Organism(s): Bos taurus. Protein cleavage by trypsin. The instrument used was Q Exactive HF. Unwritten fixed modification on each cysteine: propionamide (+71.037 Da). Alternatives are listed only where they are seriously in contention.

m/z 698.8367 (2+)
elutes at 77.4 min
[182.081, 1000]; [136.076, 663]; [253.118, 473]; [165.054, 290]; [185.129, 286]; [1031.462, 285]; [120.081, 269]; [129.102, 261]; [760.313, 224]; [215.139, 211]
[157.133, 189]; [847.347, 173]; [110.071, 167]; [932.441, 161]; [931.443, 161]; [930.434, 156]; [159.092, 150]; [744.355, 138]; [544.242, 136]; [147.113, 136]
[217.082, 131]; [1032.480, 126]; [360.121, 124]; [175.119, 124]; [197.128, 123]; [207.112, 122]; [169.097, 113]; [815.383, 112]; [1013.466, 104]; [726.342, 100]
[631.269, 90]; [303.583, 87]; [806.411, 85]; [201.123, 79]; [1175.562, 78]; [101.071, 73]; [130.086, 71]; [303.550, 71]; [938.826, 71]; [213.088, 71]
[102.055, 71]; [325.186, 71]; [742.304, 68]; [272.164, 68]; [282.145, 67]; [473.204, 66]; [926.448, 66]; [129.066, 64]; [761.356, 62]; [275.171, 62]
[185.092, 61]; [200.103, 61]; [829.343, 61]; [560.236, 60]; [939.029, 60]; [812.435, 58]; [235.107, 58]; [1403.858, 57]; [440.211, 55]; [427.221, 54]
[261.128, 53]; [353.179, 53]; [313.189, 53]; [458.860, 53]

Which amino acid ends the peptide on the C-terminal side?
The residue is tyrosine (Y).

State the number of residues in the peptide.
13 amino acid residues.

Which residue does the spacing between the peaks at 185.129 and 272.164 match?
A difference of 87.035 is observed; it matches serine (S), residue mass 87.032.

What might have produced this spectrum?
{"ALSPDM(ox)LATDLAY": "highly likely, 95%"}

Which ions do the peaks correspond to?
y1 = 182.081, imm(Y) = 136.076, y2 = 253.118, b2 = 185.129, b10 = 1031.462, a2 = 157.133, b7 = 744.355, internal PDM(ox)LA = 544.242, internal PDM(ox) = 360.121, b8 = 815.383, b10-H2O = 1013.466, b7-H2O = 726.342, b6 = 631.269, b3 = 272.164, internal PDM(ox)L = 473.204, y2-H2O = 235.107

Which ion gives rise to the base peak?
m/z 182.081 is labelled y1, which refers to the last residue (Y), charge 1+.

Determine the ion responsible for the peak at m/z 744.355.
m/z 744.355 is assigned as b7, that is, the first 7 residues (ALSPDML), charge 1+.